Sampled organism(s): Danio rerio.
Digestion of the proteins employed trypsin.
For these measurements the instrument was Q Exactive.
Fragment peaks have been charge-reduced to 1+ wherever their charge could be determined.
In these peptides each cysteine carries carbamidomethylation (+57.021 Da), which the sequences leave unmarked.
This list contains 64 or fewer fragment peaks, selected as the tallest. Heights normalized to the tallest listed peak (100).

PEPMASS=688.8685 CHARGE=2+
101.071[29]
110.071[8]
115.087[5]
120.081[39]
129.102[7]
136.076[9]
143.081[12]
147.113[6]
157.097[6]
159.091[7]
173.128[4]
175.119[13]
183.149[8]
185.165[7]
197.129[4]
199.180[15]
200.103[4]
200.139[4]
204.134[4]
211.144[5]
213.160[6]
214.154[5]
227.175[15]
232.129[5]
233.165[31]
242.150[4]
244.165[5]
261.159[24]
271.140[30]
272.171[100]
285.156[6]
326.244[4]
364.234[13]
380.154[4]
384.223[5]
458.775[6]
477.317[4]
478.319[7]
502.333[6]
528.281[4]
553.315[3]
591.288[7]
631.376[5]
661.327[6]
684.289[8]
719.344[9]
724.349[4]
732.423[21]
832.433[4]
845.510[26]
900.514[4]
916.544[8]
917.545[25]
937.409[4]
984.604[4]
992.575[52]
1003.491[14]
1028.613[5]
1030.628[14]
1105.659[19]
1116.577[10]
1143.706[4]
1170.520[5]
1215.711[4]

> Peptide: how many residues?
The peptide has 12 residues.

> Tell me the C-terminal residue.
It is arginine (R).

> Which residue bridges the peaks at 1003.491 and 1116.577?
Between the peaks lies a gap of 113.086, matching leucine or isoleucine (L/I), for which the residue mass is 113.084.

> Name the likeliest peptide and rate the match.
FLLGNLQGFDPR (0.99)

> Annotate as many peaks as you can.
101.071 → immonium Q
120.081 → immonium F
175.119 → y1
233.165 → a2
261.159 → b2
272.171 → y2
285.156 → int(LGN)
528.281 → b5-NH3
591.288 → y5
719.344 → y6
832.433 → y7
1003.491 → y9
1116.577 → y10

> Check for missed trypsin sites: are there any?
No missed cleavages.

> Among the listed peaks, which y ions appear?
y1, y2, y5, y6, y7, y9 and y10.